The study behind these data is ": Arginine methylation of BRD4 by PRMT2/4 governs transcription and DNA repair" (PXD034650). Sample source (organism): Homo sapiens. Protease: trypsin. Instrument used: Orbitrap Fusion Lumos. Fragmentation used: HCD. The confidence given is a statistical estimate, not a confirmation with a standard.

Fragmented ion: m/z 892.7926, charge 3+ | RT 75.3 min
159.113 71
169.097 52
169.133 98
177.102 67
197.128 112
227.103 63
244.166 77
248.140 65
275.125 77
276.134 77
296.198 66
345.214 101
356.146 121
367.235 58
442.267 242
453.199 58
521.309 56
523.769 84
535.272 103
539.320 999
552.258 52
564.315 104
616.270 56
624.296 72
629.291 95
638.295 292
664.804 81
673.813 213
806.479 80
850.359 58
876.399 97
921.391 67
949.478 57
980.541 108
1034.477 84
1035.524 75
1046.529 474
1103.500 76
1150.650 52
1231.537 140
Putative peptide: [Carbamidomethyl]-FAKMPDEPEEPVVAVSSPAVPPPTK
Assignment confidence: unlikely
Next best: FAK[Carbamidomethyl]MPDEPEEPVVAVSSPAVPPPTK, unlikely
Measured neutral mass: 2675.356 Da
Fragment annotation (top candidate): {"y5": 539.320, "y4": 442.267, "b10": 1231.537, "int. EPE": 356.146, "int. PV": 197.128, "y10": 980.541, "b4": 535.272, "y3": 345.214, "int. PV-CO": 169.133, "b7": 876.399, "y8": 806.479, "b2": 276.134, "a1": 177.102, "int. PVV": 296.198, "a2": 248.140, "int. EP": 227.103, "int. PVVA": 367.235, "int. PEEP": 453.199, "y5-H2O": 521.309, "b10^2+": 616.270, "y12": 1150.650, "int. PA": 169.097}